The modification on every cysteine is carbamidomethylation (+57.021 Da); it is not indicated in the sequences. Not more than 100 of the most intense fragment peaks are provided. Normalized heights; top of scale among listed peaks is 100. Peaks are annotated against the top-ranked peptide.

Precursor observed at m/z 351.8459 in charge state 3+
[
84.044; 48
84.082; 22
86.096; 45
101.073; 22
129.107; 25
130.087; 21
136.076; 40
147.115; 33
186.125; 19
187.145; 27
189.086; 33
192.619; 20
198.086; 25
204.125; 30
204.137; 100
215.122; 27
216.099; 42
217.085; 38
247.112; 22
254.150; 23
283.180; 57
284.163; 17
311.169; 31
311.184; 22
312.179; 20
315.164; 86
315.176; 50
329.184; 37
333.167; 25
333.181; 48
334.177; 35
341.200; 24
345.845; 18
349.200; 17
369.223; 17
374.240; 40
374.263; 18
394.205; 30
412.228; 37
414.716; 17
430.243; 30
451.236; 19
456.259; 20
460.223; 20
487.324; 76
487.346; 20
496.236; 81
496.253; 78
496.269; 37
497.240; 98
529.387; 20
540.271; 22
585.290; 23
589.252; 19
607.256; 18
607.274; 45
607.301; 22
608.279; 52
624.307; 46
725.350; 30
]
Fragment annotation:
| m/z | ion |
|---|---|
| 84.044 | immonium E-H2O |
| 84.082 | immonium K-NH3 |
| 86.096 | immonium L/I |
| 101.073 | immonium Q |
| 130.087 | y(1)-NH3 |
| 136.076 | immonium Y |
| 147.115 | y(1) |
| 186.125 | y(2)-H2O |
| 198.086 | b(3)-H2O |
| 204.137 | y(2) |
| 216.099 | b(3) |
| 311.169 | b(4)-H2O |
| 315.164 | y(3)-H2O |
| 329.184 | b(4) |
| 333.181 | y(3) |
| 345.845 | p-H2O^3+ |
| 412.228 | b(5)-H2O |
| 496.236 | y(4) |
| 540.271 | b(6)-H2O |
| 607.274 | y(5)-NH3 |
| 624.307 | y(5) |
| 725.350 | y(6) |
Top hit: GGTLTQYEGK
Certainty: 99%
Modified residues: none
Formula: C45H72N12O17
Error: +1.9 ppm
Explained intensity: 43%
Cleavages seen: 7 of 9
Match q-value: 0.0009
Protein match: UTP--glucose-1-phosphate uridylyltransferase (UGP2, Q16851)
Position in protein: 292-301
Observed mass: 1052.516 Da

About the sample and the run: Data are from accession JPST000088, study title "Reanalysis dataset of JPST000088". The sample material stems from Homo sapiens. Cleavage enzyme: trypsin. Instrument used: TripleTOF 5600.